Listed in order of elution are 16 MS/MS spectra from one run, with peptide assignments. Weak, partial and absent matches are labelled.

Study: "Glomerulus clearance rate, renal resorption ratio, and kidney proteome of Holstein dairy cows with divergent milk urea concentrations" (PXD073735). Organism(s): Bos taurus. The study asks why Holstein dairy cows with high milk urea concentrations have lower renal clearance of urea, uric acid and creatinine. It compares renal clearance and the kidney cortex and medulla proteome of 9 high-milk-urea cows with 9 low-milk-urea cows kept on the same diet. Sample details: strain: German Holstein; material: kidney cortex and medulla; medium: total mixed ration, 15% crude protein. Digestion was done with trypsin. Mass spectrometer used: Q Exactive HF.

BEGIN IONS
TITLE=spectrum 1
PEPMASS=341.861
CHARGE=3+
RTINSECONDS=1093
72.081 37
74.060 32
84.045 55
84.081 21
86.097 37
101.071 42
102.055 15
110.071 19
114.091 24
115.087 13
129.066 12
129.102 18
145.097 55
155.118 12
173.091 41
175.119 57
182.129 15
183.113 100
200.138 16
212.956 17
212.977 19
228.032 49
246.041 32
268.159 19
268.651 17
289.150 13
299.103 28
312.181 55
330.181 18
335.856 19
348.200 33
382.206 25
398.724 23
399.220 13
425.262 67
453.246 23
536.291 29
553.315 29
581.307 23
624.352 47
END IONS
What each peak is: 175.119 [y1], 312.181 [y2], 425.262 [y3], 553.315 [y4], 624.352 [y5], 348.200 [y6++], 398.724 [y7++], 536.291 [y4-NH3], 268.651 [y4-NH3++], 382.206 [b4-H2O], 453.246 [b5-H2O], 581.307 [b6-H2O], 101.071 [a1], 200.138 [a2], 335.856 [parent-H2O+++], 145.097 [TA-CO internal], 173.091 [TA internal], 72.081 [imm. V], 74.060 [imm. T], 84.045 [imm. Q-NH3], 86.097 [imm. L/I], 110.071 [imm. H]
Proposed sequence: QVTAAQLHR [0.99]
Calculated monoisotopic mass: 1022.5621 Da
Backbone bonds with an ion: 7 of 8
Order not shown by the fragments: Q1-V2

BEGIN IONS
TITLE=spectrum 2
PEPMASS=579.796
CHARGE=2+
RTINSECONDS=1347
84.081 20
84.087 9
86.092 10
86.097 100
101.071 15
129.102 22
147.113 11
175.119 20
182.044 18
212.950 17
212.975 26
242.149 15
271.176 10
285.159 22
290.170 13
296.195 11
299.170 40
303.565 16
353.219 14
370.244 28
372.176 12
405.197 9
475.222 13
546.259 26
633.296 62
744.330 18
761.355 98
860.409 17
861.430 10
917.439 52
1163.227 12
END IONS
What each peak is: 175.119 [y1], 475.222 [y4], 546.259 [y5], 633.296 [y6], 761.355 [y7], 860.409 [y8], 917.439 [y9], 242.149 [b3], 299.170 [b4], 744.330 [y7-NH3], 372.176 [y7-H2O++], 101.071 [a2], 271.176 [a4], 86.097 [imm. L/I]
Proposed sequence: GALGVQSANGER [0.99]
Calculated monoisotopic mass: 1157.5789 Da
Backbone bonds with an ion: 7 of 11
Order not shown by the fragments: G1-L3, N9-E11

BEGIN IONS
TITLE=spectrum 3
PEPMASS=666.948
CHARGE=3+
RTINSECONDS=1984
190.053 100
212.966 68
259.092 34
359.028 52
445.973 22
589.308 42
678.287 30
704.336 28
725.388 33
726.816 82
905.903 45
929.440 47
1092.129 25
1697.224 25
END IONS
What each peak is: 589.308 [y6], 704.336 [y7], 929.440 [y10], 678.287 [y13++], 726.816 [y14++], 190.053 [b1], 259.092 [EE internal]
Proposed sequence: [Acetyl]-M[Oxidation]EEVPHDC[Propionamide]PGADSAQAGR [0.90]
Calculated monoisotopic mass: 1997.8207 Da
Backbone bonds with an ion: 6 of 17
Order not shown by the fragments: E2-V4, H6-C8, P9-A11, S13-R18

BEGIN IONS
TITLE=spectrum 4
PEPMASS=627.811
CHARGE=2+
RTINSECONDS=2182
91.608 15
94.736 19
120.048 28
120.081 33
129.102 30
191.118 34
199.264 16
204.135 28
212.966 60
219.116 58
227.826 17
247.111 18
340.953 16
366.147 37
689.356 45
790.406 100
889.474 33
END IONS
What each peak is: 204.135 [y2], 689.356 [y8], 790.406 [y9], 889.474 [y10], 219.116 [b2], 366.147 [b3], 129.102 [y1-H2O], 191.118 [a2], 247.111 [M[Oxidation]V internal], 120.081 [imm. F]
Proposed sequence: AFM[Oxidation]VTGGNSGIGK [0.90]
Calculated monoisotopic mass: 1253.6074 Da
Backbone bonds with an ion: 5 of 12
Order not shown by the fragments: A1-F2, G6-I11, G12-K13

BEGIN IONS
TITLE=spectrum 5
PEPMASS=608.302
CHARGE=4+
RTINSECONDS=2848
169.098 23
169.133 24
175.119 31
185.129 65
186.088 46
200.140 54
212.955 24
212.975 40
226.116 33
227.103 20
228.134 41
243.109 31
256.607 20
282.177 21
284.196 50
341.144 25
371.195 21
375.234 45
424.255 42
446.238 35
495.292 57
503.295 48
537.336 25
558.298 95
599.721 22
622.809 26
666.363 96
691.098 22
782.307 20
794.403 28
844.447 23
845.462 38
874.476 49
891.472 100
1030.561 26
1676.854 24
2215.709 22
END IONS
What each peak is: 175.119 [y1], 375.234 [y3], 503.295 [y4], 666.363 [y5], 794.403 [y6], 891.472 [y7], 446.238 [y7++], 185.129 [b2], 284.196 [b3], 622.809 [y10-H2O++], 341.144 [QDP internal]
Proposed sequence: ALVVNQDNSQVQQDPQYQSLR [0.90]
Calculated monoisotopic mass: 2429.1935 Da
Backbone bonds with an ion: 8 of 20
Order not shown by the fragments: A1-L2, V4-D14, S19-L20

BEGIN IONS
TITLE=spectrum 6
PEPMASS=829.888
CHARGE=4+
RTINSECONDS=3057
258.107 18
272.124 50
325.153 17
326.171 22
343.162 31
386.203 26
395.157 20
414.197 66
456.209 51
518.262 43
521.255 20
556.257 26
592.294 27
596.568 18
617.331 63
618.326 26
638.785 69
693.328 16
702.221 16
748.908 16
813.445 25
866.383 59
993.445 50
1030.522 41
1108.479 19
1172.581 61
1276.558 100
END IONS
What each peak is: 521.255 [y5], 592.294 [y6], 993.445 [y10], 1108.479 [y11], 1276.558 [y13], 638.785 [y13++], 866.383 [y17++], 272.124 [b3], 343.162 [b4], 414.197 [b5], 1030.522 [b11], 325.153 [b4-H2O], 386.203 [a5], 258.107 [EQ internal], 326.171 [PEV internal], 456.209 [PTEQ internal], 518.262 [PPPPE internal], 556.257 [PVETE internal], 617.331 [PPPPEV internal]
Proposed sequence: AAEAAPPPPEVPVETEPTEQPADGSEQAADTSK [0.90]
Calculated monoisotopic mass: 3315.5267 Da
Backbone bonds with an ion: 10 of 32
Order not shown by the fragments: A1-E3, P6-V11, P12-E16, P17-Q20, P21-A22, G24-Q27, A29-K33

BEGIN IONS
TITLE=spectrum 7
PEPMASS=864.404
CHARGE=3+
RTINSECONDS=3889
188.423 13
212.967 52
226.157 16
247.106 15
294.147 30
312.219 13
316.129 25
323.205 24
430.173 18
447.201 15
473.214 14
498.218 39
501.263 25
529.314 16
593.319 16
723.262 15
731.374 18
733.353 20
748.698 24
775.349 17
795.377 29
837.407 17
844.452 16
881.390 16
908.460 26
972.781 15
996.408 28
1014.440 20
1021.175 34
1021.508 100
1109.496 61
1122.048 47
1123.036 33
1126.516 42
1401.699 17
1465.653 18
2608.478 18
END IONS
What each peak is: 294.147 [y2], 593.319 [y4], 795.377 [y6], 908.460 [y7], 1465.653 [y12], 733.353 [y12++], 1126.516 [b10], 529.314 [y4-CH4SO], 731.374 [y6-CH4SO], 1401.699 [y12-CH4SO], 473.214 [b4-H2O], 881.390 [b8-NH3], 996.408 [b9-NH3], 498.218 [b9-H2O++], 1109.496 [b10-NH3]
Proposed sequence: QYQAAAHQDIPAM[Oxidation]NQLSDWLM[Oxidation]K [0.60]

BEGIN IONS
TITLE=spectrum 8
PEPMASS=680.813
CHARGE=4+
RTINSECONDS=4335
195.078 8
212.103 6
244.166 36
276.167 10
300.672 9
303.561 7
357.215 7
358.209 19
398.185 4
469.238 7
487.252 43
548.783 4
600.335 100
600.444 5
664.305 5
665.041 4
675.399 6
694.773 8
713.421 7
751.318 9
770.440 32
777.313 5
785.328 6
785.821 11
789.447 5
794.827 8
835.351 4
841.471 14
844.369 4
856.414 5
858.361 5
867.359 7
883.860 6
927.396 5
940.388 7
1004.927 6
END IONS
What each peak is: 244.166 [y2], 358.209 [y3], 487.252 [y4], 600.335 [y5], 300.672 [y5++], 713.421 [y6], 357.215 [y6++], 770.440 [y7], 841.471 [y8], 212.103 [b2], 398.185 [b3], 940.388 [b15++], 469.238 [y4-H2O], 195.078 [b2-NH3], 785.328 [b13-H2O++], 785.821 [b13-NH3++], 867.359 [b14-NH3++]
Proposed sequence: NPWSM[Oxidation]DENLM[Oxidation]HISYEAGILENPK [0.90]
Calculated monoisotopic mass: 2719.2258 Da
Backbone bonds with an ion: 9 of 22
Order not shown by the fragments: N1-P2, S4-E15, P22-K23

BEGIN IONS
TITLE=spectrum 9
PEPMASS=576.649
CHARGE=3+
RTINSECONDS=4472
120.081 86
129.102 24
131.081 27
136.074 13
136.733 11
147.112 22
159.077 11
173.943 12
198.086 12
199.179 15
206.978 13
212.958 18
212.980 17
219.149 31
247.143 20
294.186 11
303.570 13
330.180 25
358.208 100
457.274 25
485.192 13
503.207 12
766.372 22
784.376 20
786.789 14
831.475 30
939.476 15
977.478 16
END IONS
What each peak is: 147.112 [y1], 131.081 [y2++], 358.208 [y3], 457.274 [y4], 831.475 [y8], 159.077 [b2], 503.207 [b6], 784.376 [b9], 129.102 [y1-H2O], 198.086 [b3-H2O], 485.192 [b6-H2O], 766.372 [b9-H2O], 219.149 [FV-CO internal], 247.143 [FV internal], 120.081 [imm. F]
Proposed sequence: SAGSAEPLALGAFVVPNK [0.90]
Calculated monoisotopic mass: 1726.9254 Da
Backbone bonds with an ion: 8 of 17
Order not shown by the fragments: S1-A2, G3-E6, P7-A9, G11-V14

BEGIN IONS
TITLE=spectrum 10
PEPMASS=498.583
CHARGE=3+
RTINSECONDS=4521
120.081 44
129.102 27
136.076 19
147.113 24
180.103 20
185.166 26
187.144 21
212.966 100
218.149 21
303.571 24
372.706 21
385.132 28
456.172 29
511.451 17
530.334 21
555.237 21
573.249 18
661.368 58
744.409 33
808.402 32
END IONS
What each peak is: 147.113 [y1], 218.149 [y2], 661.368 [y6], 808.402 [y7], 573.249 [b6], 129.102 [y1-H2O], 744.409 [y7-CH4SO], 385.132 [b4-H2O], 456.172 [b5-H2O], 555.237 [b6-H2O]
Proposed sequence: EGTDAVIM[Oxidation]MLQAAK [0.85]
Calculated monoisotopic mass: 1492.7266 Da
Backbone bonds with an ion: 5 of 13
Order not shown by the fragments: E1-V6, M9-A12

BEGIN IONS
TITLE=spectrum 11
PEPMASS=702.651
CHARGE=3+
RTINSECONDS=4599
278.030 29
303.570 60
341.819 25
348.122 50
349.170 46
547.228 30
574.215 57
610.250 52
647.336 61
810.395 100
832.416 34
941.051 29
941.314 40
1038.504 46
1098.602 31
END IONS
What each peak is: 349.170 [y3], 647.336 [y6], 810.395 [y7], 1038.504 [y9], 348.122 [b3], 610.250 [b5], 574.215 [PMTED internal]
Proposed sequence: AEM[Oxidation]YVPMTEDIYNAISDK [0.90]
Calculated monoisotopic mass: 2104.9333 Da
Backbone bonds with an ion: 6 of 17
Order not shown by the fragments: A1-M3, Y4-V5, P6-E9, D10-I11, N13-I15, S16-K18

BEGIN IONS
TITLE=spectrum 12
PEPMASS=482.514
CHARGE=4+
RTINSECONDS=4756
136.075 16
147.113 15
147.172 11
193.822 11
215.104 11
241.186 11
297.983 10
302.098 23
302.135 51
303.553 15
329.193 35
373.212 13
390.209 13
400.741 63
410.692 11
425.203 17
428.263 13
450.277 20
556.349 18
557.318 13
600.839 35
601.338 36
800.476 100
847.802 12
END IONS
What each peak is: 329.193 [y3], 428.263 [y4], 556.349 [y5], 800.476 [y7], 400.741 [y7++], 450.277 [y8++], 557.318 [y10++], 600.839 [y11++], 215.104 [DV internal], 302.098 [DEG internal], 302.135 [SDV internal], 601.338 [y11++ 13C]
Proposed sequence: AQDEGLLSDVVPFKVPGR [0.90]
Calculated monoisotopic mass: 1926.0211 Da
Backbone bonds with an ion: 7 of 17
Order not shown by the fragments: A1-L7, D9-V10, P12-F13, P16-R18

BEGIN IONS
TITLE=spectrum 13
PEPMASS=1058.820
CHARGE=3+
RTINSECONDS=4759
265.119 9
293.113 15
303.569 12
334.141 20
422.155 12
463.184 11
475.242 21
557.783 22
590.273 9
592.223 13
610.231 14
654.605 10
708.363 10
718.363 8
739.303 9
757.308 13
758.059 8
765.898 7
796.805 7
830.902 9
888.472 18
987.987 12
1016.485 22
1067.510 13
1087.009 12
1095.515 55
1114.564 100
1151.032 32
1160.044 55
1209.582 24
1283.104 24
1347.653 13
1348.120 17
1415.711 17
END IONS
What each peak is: 475.242 [y3], 590.273 [y4], 718.363 [y5], 888.472 [y7], 1114.564 [y9], 557.783 [y9++], 1415.711 [y12], 708.363 [y12++], 987.987 [y17++], 1016.485 [y18++], 1095.515 [y20++], 1160.044 [y21++], 1209.582 [y22++], 1283.104 [y23++], 1347.653 [y24++], 610.231 [b5], 757.308 [b6], 1087.009 [y20-NH3++], 1151.032 [y21-H2O++], 334.141 [b3-H2O], 463.184 [b4-H2O], 592.223 [b5-H2O], 739.303 [b6-H2O], 265.119 [TY internal], 293.113 [YE internal], 422.155 [YEE internal]
Proposed sequence: STYEEFVEGTGSLDEDTSLPEGLKDWNR [0.90]
Calculated monoisotopic mass: 3173.4313 Da
Backbone bonds with an ion: 13 of 27
Order not shown by the fragments: S1-E4, G9-T10, S12-D16, T17-L19, P20-E21, G22-L23, W26-R28

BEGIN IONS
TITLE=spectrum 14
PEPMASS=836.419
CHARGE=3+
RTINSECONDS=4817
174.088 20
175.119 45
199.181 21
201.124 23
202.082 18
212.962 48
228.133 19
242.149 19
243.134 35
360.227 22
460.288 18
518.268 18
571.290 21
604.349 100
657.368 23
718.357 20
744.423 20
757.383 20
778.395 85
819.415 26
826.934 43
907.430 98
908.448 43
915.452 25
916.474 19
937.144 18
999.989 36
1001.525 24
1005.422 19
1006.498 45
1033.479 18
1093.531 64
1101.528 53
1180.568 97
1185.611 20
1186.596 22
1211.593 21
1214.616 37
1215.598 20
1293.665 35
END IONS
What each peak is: 360.227 [y4], 604.349 [y6], 778.395 [y7], 907.430 [y8], 1006.498 [y9], 1093.531 [y10], 1180.568 [y11], 1293.665 [y12], 243.134 [b2], 915.452 [b9], 1101.528 [b11], 1214.616 [b12], 201.124 [IS internal]
Proposed sequence: LEVGM[Oxidation]VGVNEGLISSVEC[Propionamide]PFGGVK [0.90]
Calculated monoisotopic mass: 2506.2447 Da
Backbone bonds with an ion: 11 of 23
Order not shown by the fragments: L1-E2, V3-N9, E10-G11, P19-F20, G21-K24

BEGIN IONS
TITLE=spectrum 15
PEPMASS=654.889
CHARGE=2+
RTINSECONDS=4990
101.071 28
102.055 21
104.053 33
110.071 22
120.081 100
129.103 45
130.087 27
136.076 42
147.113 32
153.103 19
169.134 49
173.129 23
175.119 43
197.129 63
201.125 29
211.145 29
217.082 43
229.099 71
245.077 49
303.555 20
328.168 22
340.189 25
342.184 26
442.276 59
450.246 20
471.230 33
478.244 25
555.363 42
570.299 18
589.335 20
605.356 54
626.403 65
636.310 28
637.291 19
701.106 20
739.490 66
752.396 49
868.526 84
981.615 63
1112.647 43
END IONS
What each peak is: 175.119 [y1], 442.276 [y4], 555.363 [y5], 626.403 [y6], 739.490 [y7], 868.526 [y8], 981.615 [y9], 1112.647 [y10], 605.356 [y11++], 197.129 [b2], 328.168 [b3], 570.299 [b5], 169.134 [a2], 211.145 [LP internal], 229.099 [PM internal], 342.184 [PML internal], 471.230 [PMLE internal], 102.055 [imm. E], 104.053 [imm. M]
Proposed sequence: VPMLELALPGLR [0.99]
Calculated monoisotopic mass: 1307.7635 Da
Backbone bonds with an ion: 9 of 11
Order not shown by the fragments: P9-L11

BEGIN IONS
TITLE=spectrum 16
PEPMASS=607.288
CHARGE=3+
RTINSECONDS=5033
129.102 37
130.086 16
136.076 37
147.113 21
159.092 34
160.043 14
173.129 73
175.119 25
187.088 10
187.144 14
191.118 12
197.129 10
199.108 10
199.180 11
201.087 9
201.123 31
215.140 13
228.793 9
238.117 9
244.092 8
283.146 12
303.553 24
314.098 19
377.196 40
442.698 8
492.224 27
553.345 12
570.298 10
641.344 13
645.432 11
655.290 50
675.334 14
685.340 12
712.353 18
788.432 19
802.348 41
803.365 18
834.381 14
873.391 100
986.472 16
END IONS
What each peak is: 175.119 [y1], 377.196 [y3], 492.224 [y4], 655.290 [y5], 802.348 [y6], 873.391 [y7], 986.472 [y8], 201.123 [b2], 834.381 [b8], 685.340 [b7-H2O], 173.129 [a2], 136.076 [imm. Y]
Proposed sequence: TVGMLSNMIAFYDMAR [0.99]
Calculated monoisotopic mass: 1818.8467 Da
Backbone bonds with an ion: 8 of 15
Order not shown by the fragments: T1-V2, G3-M8, M14-A15